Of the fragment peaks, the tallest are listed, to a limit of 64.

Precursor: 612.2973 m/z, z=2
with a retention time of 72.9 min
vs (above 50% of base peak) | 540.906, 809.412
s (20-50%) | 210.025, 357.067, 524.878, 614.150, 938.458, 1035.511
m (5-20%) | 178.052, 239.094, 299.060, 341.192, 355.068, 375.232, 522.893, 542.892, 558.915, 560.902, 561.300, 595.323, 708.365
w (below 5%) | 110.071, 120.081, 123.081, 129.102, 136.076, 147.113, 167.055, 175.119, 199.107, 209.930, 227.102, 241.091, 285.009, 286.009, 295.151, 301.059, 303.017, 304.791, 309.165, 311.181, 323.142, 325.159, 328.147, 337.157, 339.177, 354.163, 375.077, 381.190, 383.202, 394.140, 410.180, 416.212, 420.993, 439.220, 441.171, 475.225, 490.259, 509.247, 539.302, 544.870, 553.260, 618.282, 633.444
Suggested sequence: TSPETFADSLR
Confidence: 0.99
Also possible: none
PTMs: none
Share of listed intensity explained: 29%
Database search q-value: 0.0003
Source protein: Uncharacterized protein (CHLRE_26g756747v5, A0A2K3CN32)
Protein's organism: Chlamydomonas reinhardtii
Neutral mass: 1222.580 Da
Order taken from the database: T1-S2, S9-L10
Peak labels: 175.119 is y1 | 375.232 is y3 | 490.259 is y4 | 561.300 is y5 | 708.365 is y6 | 809.412 is y7 | 938.458 is y8 | 1035.511 is y9 | 509.247 is y9-H2O++ | 553.260 is y10-NH3++ | 328.147 is internal-PET | 120.081 is imm F

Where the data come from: This sample is of Chlamydomonas reinhardtii origin. Recorded for this sample: material: isolated lipid droplets; treatment: nitrogen starvation; genotype: abhd1-2 knockout. The digesting enzyme was trypsin. MS instrument: Q Exactive HF.